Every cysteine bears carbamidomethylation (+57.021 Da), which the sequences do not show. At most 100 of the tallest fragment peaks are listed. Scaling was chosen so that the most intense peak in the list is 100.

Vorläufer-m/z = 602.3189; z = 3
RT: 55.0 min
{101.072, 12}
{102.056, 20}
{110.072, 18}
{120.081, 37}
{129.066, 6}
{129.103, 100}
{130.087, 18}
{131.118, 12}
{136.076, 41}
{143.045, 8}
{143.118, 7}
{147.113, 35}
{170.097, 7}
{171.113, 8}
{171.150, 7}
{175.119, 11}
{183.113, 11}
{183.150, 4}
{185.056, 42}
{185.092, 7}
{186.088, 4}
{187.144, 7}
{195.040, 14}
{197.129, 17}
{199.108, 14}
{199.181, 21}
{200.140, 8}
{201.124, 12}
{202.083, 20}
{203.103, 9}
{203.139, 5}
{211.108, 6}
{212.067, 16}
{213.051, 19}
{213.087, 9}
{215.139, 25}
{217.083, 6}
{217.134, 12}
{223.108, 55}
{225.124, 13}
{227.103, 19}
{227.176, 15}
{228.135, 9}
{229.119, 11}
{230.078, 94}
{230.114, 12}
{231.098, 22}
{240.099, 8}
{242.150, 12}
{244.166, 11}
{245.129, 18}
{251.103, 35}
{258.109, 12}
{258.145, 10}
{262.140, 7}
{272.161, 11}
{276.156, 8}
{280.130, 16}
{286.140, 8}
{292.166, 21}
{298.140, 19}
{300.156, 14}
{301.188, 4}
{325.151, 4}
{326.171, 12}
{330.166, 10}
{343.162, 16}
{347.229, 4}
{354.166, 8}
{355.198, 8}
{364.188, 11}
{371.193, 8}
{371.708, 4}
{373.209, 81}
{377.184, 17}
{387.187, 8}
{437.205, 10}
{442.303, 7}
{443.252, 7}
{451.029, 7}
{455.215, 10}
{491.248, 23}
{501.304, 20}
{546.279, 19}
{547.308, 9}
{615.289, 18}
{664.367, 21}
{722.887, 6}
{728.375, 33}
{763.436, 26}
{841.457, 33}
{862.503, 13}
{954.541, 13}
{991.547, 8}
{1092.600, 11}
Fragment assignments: 147.113 is y1, 276.156 is y2, 373.209 is y3, 501.304 is y4, 664.367 is y5, 763.436 is y6, 862.503 is y7, 991.547 is y8, 1092.600 is y9, 230.078 is b2, 343.162 is b3, 129.103 is y1-H2O, 130.087 is y1-NH3, 258.145 is y2-H2O, 355.198 is y3-H2O, 242.150 is y4-H2O²⁺, 722.887 is y12-H2O²⁺, 212.067 is b2-H2O, 213.051 is b2-NH3, 325.151 is b3-H2O, 202.083 is a2, 330.166 is int(TEV), 371.193 is int(LQE), 443.252 is int(LTEV), 491.248 is int(EVVY), 101.072 is Imm-Q, 102.056 is Imm-E, 136.076 is Imm-Y
Candidate sequences:
1. DNLQELTEVVYKPEK (prob. 99%)
PTMs: none | Chemical formula: C80H129N19O28 | Error: +5.2 ppm | Intensity explained: 42% | Backbone bonds with an ion: 11 of 14 | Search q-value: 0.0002 | Protein: Antiviral innate immune response receptor RIG-I (RIGI, A0A9L0TQS8) | Protein's organism: Equus caballus | Order not shown by the fragments: D1-N2, Q4-L6

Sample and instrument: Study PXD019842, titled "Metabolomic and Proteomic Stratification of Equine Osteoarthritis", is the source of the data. The sample was prepared from Equus caballus. The sample: material: synovial fluid; extract: ProteoMiner depleted. Proteolysis was carried out with trypsin. Recorded on Q Exactive.